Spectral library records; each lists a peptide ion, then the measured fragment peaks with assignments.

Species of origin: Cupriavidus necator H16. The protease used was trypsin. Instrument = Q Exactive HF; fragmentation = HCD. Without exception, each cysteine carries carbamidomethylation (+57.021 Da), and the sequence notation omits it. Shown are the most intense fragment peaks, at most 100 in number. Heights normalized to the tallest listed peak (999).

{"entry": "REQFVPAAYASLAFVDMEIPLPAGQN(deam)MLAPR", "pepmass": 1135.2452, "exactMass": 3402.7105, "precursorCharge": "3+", "x": [240.134,245.128,272.172,288.203,318.129,324.130,343.210,358.212,379.161,413.203,470.226,498.218,514.251,517.310,528.269,531.772,532.262,537.289,567.289,587.333,599.312,601.801,610.806,611.305,632.353,633.337,658.344,660.347,666.349,667.347,702.360,702.867,710.372,728.382,730.389,735.415,776.402,778.390,794.385,796.385,825.937,828.439,834.487,883.447,887.440,899.475,939.987,948.500,963.527,964.496,1055.531,1060.608,1062.530,1078.552,1095.569,1106.554,1111.563,1133.576,1168.619,1178.605,1179.596,1191.545,1193.582,1197.609,1202.598,1220.605,1242.600,1248.647,1256.728,1265.668,1307.651,1308.609,1333.692,1337.680,1353.662,1366.621,1371.645,1378.756,1404.726,1421.691,1426.816,1493.268,1493.749,1507.786,1520.760,1523.914,1539.703,1551.797,1557.725,1633.846,1638.836,1650.864,1666.816,1753.864,1765.892,1877.964,2025.977,2111.066,2139.059,2349.204], "ab": [28,52,123,61,34,37,56,53,34,33,32,37,53,82,168,36,77,61,54,163,41,88,61,65,26,74,137,231,29,42,51,207,36,70,35,113,73,125,74,34,44,28,41,33,51,84,26,53,50,39,279,68,60,44,33,42,27,65,33,26,38,30,65,31,55,47,44,27,127,999,32,171,74,30,29,30,47,109,115,188,30,33,48,52,79,102,43,53,33,40,32,31,28,51,49,51,61,27,92,27], "assignment": ["PAA internal","","y(2)","","","","y(3)","","","","","","","","y(10)^2","b(9)^2","","","b(10)^2","y(5)","","b(11)-H2O^2","b(11)^2","b(11)^2 13C","a(5)","y(12)^2","b(12)-H2O^2","b(5)","","b(12)^2","y(6)","b(13)^2","","","","","b(14)^2","","","","b(15)^2","b(7)","","b(16)^2","y(8)","b(8)","","","","","y(10)","","b(9)","","","","","b(10)","y(11)","","","","","","b(11)-H2O","b(11)","","y(12)-NH3","","y(12)","","","b(12)","","","","","y(13)","b(13)","","","","","y(14)","","","","b(14)","","b(15)-NH3","y(15)","b(15)","","y(16)","b(16)","","b(18)","a(19)","b(19)","b(21)"]}
Confidence: 99%

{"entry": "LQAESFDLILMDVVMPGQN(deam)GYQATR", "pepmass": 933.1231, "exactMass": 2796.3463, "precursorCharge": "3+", "x": [201.123,215.103,217.137,225.124,227.175,242.150,245.132,247.075,274.187,276.167,283.140,313.187,314.171,318.147,329.146,342.202,346.143,347.204,350.134,360.159,389.216,398.167,412.255,431.233,442.230,445.211,452.724,459.227,460.715,469.721,473.243,475.263,509.266,537.752,538.243,546.757,558.294,565.808,576.303,586.326,612.277,631.330,638.326,663.298,671.382,676.330,695.347,701.354,738.377,746.313,758.371,764.368,774.335,776.385,791.356,793.354,800.420,810.374,871.456,876.445,886.430,887.421,889.470,904.441,921.406,935.454,938.431,976.539,989.537,995.454,999.516,1017.525,1020.520,1074.492,1075.486,1092.507,1112.599,1130.611,1135.539,1141.584,1205.537,1206.516,1223.547,1234.606,1259.674,1261.656,1262.650,1322.617,1376.678,1421.685,1475.739,1536.707,1667.745], "ab": [10,14,13,20,15,90,16,42,23,23,49,29,20,11,11,12,32,37,10,164,11,34,13,14,27,21,14,20,14,12,33,20,61,13,21,280,39,106,24,12,91,19,15,16,13,21,239,15,11,10,13,10,12,34,45,13,11,142,13,11,34,24,25,138,11,14,29,20,13,116,56,243,11,29,42,999,18,92,14,15,13,12,279,17,11,20,21,134,117,22,24,24,13], "assignment": ["","DV internal","LM-CO internal","b(2)-NH3","LI internal","b(2)","LM internal","MD internal","","y(2)","PGQ internal","b(3)","DVV internal","","QAE internal","DLI internal","MDV internal","y(3)","SFD internal","LMD internal","","PGQN(deam) internal","","","b(4)","MDVV internal","","LMDV internal","y(8)-H2O^2","y(8)^2","ILMD internal","y(4)","","y(10)-H2O^2","y(10)-NH3^2","y(10)^2","","","","","y(11)^2","","y(5)","","","b(6)","y(6)","","","","","","b(7)-NH3","","b(7)","y(7)-NH3","","y(7)","","a(8)","b(8)-H2O","b(8)-NH3","","b(8)","y(8)-NH3","","y(8)","","a(9)","y(9)","b(9)-H2O","b(9)","","y(10)-H2O","y(10)-NH3","y(10)","b(10)-H2O","b(10)","","","y(11)-H2O","y(11)-NH3","y(11)","","","b(11)","b(11) 13C","y(12)","b(12)","y(13)","b(13)","y(14)","y(15)"]}
Confidence: 99%

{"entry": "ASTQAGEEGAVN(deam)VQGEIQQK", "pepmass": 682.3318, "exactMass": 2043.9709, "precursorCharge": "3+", "x": [141.102,147.113,158.092,159.077,169.097,173.129,175.119,183.113,183.149,185.092,186.087,187.071,187.108,201.124,209.942,211.145,212.104,215.103,225.043,228.134,230.114,232.141,239.095,239.152,240.134,242.113,242.150,243.133,244.165,246.156,257.124,257.161,258.109,258.145,275.171,285.155,286.177,298.103,299.136,315.130,343.162,368.192,370.173,383.193,385.219,386.202,388.182,403.229,406.716,410.203,415.722,416.177,428.216,444.172,459.220,497.199,498.227,514.259,515.209,516.315,529.227,539.249,556.271,572.305,590.297,590.813,609.268,626.241,627.270,643.271,645.285,645.353,661.002,666.323,685.352,697.340,702.379,756.310,774.326,812.424,813.335,813.413,830.437,831.348,857.354,866.363,867.354,884.373,890.431,899.921,902.386,929.504,1001.457,1007.434,1011.493,1027.506,1044.532,1116.480,1120.524,1143.600], "ab": [44,254,49,40,65,36,55,46,193,39,42,133,713,53,468,50,108,267,55,47,66,141,51,39,35,58,40,41,41,70,65,49,145,146,155,40,124,62,38,50,66,59,55,57,167,224,116,247,300,44,147,37,49,67,140,44,35,43,136,288,52,48,41,67,43,143,35,44,42,37,65,47,36,34,51,42,999,39,51,259,75,661,814,273,37,119,48,207,53,41,330,180,69,53,38,107,952,41,61,198], "assignment": ["","y(1)","QG-CO internal","b(2)","","","","","","","QG internal","GE internal","VN(deam)-CO internal","","","","TQ-H2O internal","VN(deam) internal","","VQ internal","TQ internal","","","","","b(3)-H2O","IQ internal","EI internal","","","QQ internal","y(2)-H2O","AGE internal","y(2)-NH3","y(2)","VQG internal","","","","QGE internal","N(deam)VQ internal","","b(4)-H2O","","y(3)-H2O","y(3)-NH3","b(4)","y(3)","y(7)-H2O^2","","y(7)^2","","QGEI internal","","b(5)","","b(6)-H2O","y(9)-NH3^2","","y(4)","","","","y(10)^2","","","","","b(7)-H2O","","b(7)","y(5)","","","y(6)-NH3","","y(6)","b(8)-H2O","b(8)","y(7)-H2O","b(9)-H2O","y(7)-NH3","y(7)","b(9)","","","","b(10)-H2O","","","b(10)","y(8)","b(11)","","","y(9)-NH3","y(9)","b(12)","","y(10)"]}
Confidence: 99%

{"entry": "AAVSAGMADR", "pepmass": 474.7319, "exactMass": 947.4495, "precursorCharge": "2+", "x": [70.066,72.081,78.261,84.760,86.097,86.366,91.058,102.416,106.905,108.905,110.072,115.087,126.459,129.102,129.271,142.736,143.082,147.113,164.812,172.239,175.119,187.108,187.166,197.128,209.889,209.902,223.064,242.150,243.367,250.778,251.178,283.139,331.857,372.008,392.652,421.407,429.999,463.304,490.471,549.246,620.282,650.755,657.209,707.314,732.005,806.381,846.452], "ab": [185,999,46,44,111,43,48,46,59,57,56,213,44,262,45,51,265,61,45,50,187,77,51,47,597,211,320,48,47,50,46,61,43,61,54,47,49,56,51,292,229,59,50,604,59,82,50], "assignment": ["","imm(V)","","","","","","","","","","a(2)","","","","","b(2)","","","","y(1)","VS internal","","","","","","b(3)","","","","","","","","","","","","y(5)","y(6)","","","y(7)","","y(8)",""]}
Confidence: 99%